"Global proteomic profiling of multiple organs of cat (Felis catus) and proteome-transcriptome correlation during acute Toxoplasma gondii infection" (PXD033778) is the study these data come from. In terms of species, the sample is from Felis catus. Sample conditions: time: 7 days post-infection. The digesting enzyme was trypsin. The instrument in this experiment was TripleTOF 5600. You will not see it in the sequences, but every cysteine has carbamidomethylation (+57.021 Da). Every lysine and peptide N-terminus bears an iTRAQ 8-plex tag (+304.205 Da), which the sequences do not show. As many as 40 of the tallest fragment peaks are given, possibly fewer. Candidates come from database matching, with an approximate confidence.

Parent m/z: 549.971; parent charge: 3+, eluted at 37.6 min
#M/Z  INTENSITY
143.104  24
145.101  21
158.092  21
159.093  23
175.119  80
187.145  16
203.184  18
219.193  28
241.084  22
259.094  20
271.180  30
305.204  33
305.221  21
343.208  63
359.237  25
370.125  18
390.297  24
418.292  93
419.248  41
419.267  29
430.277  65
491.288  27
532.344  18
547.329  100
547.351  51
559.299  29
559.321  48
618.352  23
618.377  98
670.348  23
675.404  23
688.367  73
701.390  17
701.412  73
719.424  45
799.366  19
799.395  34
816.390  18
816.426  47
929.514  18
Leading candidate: LEATLQEEAAIR
P(correct): 99%
Runners-up: none
Modifications: only the fixed ones; Molecular formula: C64[13C]7H122N19[15N]O24; Theoretical neutral mass: 1646.9146 Da; Matched intensity: 63%; Bond coverage: 10 of 11; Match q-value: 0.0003; Source protein: Mitochondrial proton/calcium exchanger protein (LETM1, A0ABI7YK53); Stretches of unproven order: A10-I11
Fragment assignments: 175.12 = y1; 359.24 = y3; 430.28 = y4; 559.32 = y5; 688.37 = y6; 816.43 = y7; 929.51 = y8; 418.29 = b1; 547.33 = b2; 618.38 = b3; 719.42 = b4; 158.09 = y1-NH3; 271.18 = y2-NH3; 670.35 = y6-H2O; 799.40 = y7-NH3; 701.41 = b4-H2O; 390.30 = a1; 241.08 = int EE-H2O; 259.09 = int EE